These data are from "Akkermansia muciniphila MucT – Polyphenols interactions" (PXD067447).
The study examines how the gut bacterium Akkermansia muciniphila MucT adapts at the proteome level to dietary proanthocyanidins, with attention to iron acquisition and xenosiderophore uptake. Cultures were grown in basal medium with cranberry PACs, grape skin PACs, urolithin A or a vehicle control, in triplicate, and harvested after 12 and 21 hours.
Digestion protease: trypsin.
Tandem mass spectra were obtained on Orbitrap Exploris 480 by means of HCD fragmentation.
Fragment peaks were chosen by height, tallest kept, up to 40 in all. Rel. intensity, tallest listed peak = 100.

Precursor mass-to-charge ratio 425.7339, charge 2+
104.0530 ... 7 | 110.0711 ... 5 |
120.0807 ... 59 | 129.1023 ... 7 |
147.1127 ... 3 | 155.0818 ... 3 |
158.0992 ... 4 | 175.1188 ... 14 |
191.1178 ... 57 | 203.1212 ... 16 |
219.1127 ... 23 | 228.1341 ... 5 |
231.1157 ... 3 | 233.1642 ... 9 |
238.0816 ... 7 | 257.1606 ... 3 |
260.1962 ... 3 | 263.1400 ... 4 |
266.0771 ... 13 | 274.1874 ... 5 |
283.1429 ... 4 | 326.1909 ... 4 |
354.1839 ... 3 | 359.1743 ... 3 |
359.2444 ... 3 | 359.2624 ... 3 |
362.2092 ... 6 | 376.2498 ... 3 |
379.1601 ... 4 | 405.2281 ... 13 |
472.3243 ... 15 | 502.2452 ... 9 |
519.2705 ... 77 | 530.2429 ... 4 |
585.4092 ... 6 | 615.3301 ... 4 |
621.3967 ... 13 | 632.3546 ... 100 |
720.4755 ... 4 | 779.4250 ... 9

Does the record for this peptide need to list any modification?
No modification to report.

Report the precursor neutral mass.
M = (m/z − 1.00728) × 2 = 849.453 Da.

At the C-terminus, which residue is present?
That is arginine (R).

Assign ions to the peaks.
immonium M 104.05
immonium F 120.08
y1 175.12
a2 191.12
int MV-CO 203.12
b2 219.11
int IN 228.13
int MV 231.12
y2-NH3 257.16
y2 274.19
int INM 359.17
y3 405.23
y4-NH3 502.25
y4 519.27
y5-NH3 615.33
y5 632.35
y6 779.43

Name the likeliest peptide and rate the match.
AFINMVR, probability 99%